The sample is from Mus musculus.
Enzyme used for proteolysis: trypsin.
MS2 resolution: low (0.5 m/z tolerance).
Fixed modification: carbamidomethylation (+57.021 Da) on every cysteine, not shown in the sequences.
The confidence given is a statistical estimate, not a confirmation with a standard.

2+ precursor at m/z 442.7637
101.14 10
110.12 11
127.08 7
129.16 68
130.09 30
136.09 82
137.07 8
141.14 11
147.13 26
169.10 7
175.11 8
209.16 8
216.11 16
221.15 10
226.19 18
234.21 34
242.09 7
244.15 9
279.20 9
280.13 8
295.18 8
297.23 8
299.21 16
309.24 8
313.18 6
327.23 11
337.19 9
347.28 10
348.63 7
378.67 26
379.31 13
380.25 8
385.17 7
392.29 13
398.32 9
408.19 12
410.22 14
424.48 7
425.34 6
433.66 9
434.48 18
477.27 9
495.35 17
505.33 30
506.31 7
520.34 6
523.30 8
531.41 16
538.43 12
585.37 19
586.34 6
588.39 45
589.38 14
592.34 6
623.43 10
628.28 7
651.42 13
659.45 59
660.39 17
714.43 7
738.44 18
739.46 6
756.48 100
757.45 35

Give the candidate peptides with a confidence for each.
1) KPAGPSISK, probability 0.90
2) KPSLPSQK, probability 0.05
The fragments do not clearly separate these candidates.

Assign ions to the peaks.
101.14 → a1
129.16 → y1-H2O
147.13 → y1
209.16 → b2-NH3
226.19 → b2
234.21 → y2
279.20 → b3-H2O
297.23 → b3
337.19 → b4-NH3
347.28 → y3
520.34 → b6-H2O
531.41 → y5
538.43 → b6
588.39 → y6
589.38 → y6+i
623.43 → a7
651.42 → b7
659.45 → y7
660.39 → y7+i
738.44 → b8
756.48 → y8
757.45 → y8+i

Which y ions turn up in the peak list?
y1, y2, y3, y5, y6, y7 and y8.

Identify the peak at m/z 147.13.
That peak, m/z 147.13, is y1: the last residue (K), charge 1+.

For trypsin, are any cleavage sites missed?
It has none.

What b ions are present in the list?
b2, b3, b6, b7 and b8.